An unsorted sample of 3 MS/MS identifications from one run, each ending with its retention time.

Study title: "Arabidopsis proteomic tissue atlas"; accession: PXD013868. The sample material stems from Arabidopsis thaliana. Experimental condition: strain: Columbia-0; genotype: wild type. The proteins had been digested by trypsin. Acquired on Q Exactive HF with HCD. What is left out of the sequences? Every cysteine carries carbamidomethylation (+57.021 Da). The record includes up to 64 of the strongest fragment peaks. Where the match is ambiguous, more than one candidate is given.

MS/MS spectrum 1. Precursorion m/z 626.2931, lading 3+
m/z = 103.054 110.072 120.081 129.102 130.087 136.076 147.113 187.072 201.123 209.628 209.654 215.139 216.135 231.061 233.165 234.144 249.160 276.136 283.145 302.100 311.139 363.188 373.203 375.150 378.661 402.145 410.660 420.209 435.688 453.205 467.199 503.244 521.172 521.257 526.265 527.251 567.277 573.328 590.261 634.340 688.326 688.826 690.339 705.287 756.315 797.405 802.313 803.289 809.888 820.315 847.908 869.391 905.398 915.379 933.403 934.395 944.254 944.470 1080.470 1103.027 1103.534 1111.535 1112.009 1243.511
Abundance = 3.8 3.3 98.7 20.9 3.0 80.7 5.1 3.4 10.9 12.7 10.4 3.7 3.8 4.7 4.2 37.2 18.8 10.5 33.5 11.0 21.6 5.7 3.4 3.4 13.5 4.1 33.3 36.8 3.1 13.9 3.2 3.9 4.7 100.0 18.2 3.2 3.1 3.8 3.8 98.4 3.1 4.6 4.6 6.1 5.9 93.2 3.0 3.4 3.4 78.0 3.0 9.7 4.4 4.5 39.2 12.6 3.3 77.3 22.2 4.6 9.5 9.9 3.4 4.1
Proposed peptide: M(+15.99)KEGQN(+0.98)DIFYITGESK - 95%
Fragment ions:
120.081	F immonium
129.102	y1-18
130.087	y1-17
136.076	Y immonium
147.113	y1
187.072	internal EG
215.139	internal IT
216.135	y2-18
231.061	internal N(+0.98)D
234.144	y2
276.136	b2
283.145	internal FY-28
311.139	internal FY
363.188	y3
375.150	internal TGES
402.145	b7-17^2
410.660	b7^2
420.209	y4
467.199	b8^2
503.244	y5-18
521.257	y5
526.265	b5-64
590.261	b5
634.340	y6
705.287	b6
756.315	b7-64
797.405	y7
802.313	b7-18
803.289	b7-17
820.315	b7
905.398	a8
915.379	b8-18
933.403	b8
944.470	y8
1080.470	b9
tR = 68.5 min

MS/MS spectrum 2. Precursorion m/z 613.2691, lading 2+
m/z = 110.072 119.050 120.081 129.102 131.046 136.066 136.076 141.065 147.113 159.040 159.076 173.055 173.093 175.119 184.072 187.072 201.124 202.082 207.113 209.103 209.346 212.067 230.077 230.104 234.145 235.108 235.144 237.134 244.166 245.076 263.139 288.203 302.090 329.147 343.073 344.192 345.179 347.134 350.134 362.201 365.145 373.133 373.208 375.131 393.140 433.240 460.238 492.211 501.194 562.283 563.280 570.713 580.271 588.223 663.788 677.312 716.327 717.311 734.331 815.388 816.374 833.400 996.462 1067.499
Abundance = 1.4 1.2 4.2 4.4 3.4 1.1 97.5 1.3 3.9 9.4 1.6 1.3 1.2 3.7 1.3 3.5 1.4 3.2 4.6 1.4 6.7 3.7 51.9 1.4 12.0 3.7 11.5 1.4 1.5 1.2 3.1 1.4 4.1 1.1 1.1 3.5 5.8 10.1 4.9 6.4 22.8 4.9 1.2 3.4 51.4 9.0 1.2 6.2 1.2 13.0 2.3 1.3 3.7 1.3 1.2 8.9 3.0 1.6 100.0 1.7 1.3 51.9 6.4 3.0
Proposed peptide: (+43.01)-DAYVGDEAQSK - 85%
Fragment ions:
129.102	y1-18
131.046	a1
136.076	Y immonium
147.113	y1
159.040	b1
173.055	internal GD
202.082	a2
207.113	internal AY-28
212.067	b2-18
230.077	b2
234.145	y2
235.108	internal AY
235.144	internal YV-28
245.076	internal DE
263.139	internal YV
329.147	internal EAQ
344.192	y3-18
345.179	y3-17
362.201	y3
365.145	a3
373.133	internal GDEA
375.131	b3-18
393.140	b3
433.240	y4
492.211	b4
562.283	y5
677.312	y6
716.327	y7-18
717.311	y7-17
734.331	y7
815.388	y8-18
816.374	y8-17
833.400	y8
996.462	y9
1067.499	y10
tR = 38.5 min

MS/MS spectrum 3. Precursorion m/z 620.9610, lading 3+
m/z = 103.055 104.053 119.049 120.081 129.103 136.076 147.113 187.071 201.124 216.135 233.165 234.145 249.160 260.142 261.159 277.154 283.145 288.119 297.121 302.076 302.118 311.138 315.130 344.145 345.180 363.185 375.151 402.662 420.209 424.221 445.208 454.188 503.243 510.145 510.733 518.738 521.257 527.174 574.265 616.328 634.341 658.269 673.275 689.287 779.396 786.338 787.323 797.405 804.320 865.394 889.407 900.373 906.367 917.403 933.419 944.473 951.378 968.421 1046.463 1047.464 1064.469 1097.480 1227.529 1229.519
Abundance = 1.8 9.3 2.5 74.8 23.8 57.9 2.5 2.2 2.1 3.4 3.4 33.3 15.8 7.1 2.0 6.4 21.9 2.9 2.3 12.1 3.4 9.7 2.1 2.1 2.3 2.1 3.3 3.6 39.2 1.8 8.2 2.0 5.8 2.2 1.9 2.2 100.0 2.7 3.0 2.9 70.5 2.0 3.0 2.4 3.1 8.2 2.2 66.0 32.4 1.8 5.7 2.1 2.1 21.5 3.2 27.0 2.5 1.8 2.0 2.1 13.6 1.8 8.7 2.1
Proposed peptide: MKEGQN(+0.98)DIFYITGESK - 95%
Fragment ions:
104.053	M immonium
120.081	F immonium
129.103	y1-18
136.076	Y immonium
147.113	y1
187.071	internal EG
216.135	y2-18
233.165	internal IF-28
234.145	y2
249.160	internal YI-28
260.142	b2
261.159	internal IF
277.154	internal YI
283.145	internal FY-28
288.119	internal TGE
297.121	internal EGQ-18
311.138	internal FY
315.130	internal EGQ
344.145	internal N(+0.98)DI
345.180	y3-18
363.185	y3
375.151	internal TGES
402.662	b7^2
420.209	y4
424.221	internal IFY
503.243	y5-18
521.257	y5
574.265	b5
616.328	y6-18
634.341	y6
689.287	b6
779.396	y7-18
797.405	y7
804.320	b7
889.407	a8
900.373	b8-17
917.403	b8
944.473	y8
1046.463	b9-18
1047.464	b9-18 13C
1064.469	b9
1227.529	b10
tR = 70.5 min